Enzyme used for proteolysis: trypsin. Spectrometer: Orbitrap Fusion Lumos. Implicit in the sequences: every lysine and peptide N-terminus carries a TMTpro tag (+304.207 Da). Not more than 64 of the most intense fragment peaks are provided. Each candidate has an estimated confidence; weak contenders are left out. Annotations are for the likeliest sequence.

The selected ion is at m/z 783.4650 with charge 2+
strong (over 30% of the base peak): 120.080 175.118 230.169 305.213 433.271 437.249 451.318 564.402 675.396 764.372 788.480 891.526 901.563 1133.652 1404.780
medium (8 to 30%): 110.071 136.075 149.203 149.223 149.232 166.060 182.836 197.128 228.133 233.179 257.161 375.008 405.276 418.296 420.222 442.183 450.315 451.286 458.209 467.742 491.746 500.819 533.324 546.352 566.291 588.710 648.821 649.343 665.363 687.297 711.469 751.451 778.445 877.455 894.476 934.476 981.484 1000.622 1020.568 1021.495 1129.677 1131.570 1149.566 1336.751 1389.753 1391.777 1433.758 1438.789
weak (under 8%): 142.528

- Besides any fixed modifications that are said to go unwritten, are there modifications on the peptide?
  Modifications to report: none.

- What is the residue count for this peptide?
  It contains 10 residues.

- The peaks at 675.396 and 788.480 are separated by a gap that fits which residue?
  Between the peaks lies a gap of 113.084, matching leucine or isoleucine (L/I), for which the residue mass is 113.084.

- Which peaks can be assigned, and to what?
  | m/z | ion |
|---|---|
| 136.075 | imm. Y |
| 175.118 | y1 |
| 257.161 | y2-NH3 |
| 305.213 | whole tag |
| 405.276 | a1 |
| 420.222 | y3-NH3 |
| 433.271 | b1 |
| 437.249 | y3 |
| 546.352 | b2 |
| 566.291 | y4 |
| 665.363 | y5 |
| 675.396 | b3 |
| 778.445 | y6 |
| 788.480 | b4 |
| 891.526 | y7 |
| 901.563 | b5 |
| 1020.568 | y8 |
| 1129.677 | b7 |
| 1133.652 | y9 |

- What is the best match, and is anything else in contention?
    QLELLVEYVR 99%